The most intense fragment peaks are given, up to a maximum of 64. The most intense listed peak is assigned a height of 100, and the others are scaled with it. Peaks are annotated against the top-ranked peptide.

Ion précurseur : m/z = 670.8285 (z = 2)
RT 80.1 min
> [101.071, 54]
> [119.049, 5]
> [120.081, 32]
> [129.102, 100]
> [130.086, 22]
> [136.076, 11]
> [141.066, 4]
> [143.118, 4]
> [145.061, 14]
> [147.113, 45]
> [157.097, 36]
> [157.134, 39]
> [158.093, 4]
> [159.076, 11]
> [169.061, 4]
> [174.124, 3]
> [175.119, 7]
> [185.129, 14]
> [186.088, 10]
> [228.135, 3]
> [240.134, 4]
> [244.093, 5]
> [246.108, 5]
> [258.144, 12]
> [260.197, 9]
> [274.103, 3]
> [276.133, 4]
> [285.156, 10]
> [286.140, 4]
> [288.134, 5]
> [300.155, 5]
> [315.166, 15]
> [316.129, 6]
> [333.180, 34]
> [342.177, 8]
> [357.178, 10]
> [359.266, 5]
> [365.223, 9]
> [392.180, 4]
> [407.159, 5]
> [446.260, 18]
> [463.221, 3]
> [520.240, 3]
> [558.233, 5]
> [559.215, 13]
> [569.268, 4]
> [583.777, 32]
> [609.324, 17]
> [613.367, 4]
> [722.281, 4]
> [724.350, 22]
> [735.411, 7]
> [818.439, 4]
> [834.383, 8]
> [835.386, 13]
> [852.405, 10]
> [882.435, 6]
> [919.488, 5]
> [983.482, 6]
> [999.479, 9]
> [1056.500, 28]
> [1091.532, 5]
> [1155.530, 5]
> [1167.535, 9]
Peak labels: 147.113 y(1) +K; 333.180 y(2) +E(+57.02); 446.260 y(3) +I; 609.324 y(4) +Y; 724.350 y(5) +D; 852.405 y(6) +Q; 999.479 y(7) +F; 1056.500 y(8) +G; 157.097 b(2) +GV; 285.156 b(3) +Q; 342.177 b(4) +G; 130.086 y(1)-17; 315.166 y(2)-18; 835.386 y(6)-17; 520.240 y(8)-17^2+; 1167.535 y(9)-17; 583.777 y(9)-18^2+; 129.102 a(2); 158.093 int QG-28; 186.088 int QG; 228.135 int VQ; 244.093 int QD; 276.133 int FQ; 300.155 int IE(+57.02); 392.180 int DYI; 407.159 int QDY; 463.221 int YIE(+57.02); 101.071 imm. Q; 120.081 imm. F; 136.076 imm. Y
Interpretation: GVQGFQDYIE(+57.02)K
Match confidence: 0.90
PTMs: carbamidomethylation on E10 | Theoretical neutral mass: 1339.6408 Da | Precursor mass error: +1.2 ppm | Intensity explained: 70% | Cleavages seen: 9 of 10 | Taxon: Homo sapiens | Order not shown by the fragments: G1-V2

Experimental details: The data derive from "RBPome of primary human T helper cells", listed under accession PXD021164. Species sampled: Homo sapiens. Digestion was done with trypsin. Fragmentation was carried out by HCD, with Q Exactive HF as the instrument.